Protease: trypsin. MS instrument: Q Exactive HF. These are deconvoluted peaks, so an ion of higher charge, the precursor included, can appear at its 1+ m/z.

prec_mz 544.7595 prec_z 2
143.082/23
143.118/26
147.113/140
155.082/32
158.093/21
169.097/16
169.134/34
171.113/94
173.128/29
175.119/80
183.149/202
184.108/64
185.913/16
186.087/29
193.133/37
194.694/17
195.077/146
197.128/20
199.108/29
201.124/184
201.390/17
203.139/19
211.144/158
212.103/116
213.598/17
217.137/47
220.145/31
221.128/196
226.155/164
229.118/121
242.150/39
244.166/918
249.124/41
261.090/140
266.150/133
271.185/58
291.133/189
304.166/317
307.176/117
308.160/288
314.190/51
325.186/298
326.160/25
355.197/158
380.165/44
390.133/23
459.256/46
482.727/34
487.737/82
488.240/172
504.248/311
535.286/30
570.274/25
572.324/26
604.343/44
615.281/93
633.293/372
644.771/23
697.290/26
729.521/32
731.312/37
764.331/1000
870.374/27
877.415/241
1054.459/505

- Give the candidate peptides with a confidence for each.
  NPLMEMEPK
Confidence: 99%

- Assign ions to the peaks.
  - y1, 147.113
- y2, 244.166
- y4, 504.248
- y5, 633.293
- y6, 764.331
- y7, 877.415
- y8²⁺, 487.737
- b2, 212.103
- b3, 325.186
- y2-H2O, 226.155
- y3-H2O, 355.197
- y5-H2O, 615.281
- b2-NH3, 195.077
- b3-H2O, 307.176
- b3-NH3, 308.160
- a2, 184.108
- int. PL-CO, 183.149
- int. PL, 211.144
- int. ME, 261.090
- int. EME, 390.133
- int. PLMEME, 731.312

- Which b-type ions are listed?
  b2 and b3.

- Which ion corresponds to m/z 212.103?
  The peak at m/z 212.103 comes from b2, that is, the first 2 residues (NP), charge 1+.

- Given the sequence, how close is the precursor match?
  We calculate m/z 544.7594, so the error is +0.2 ppm.

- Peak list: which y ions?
  y1, y2, y4, y5, y6, y7 and y8.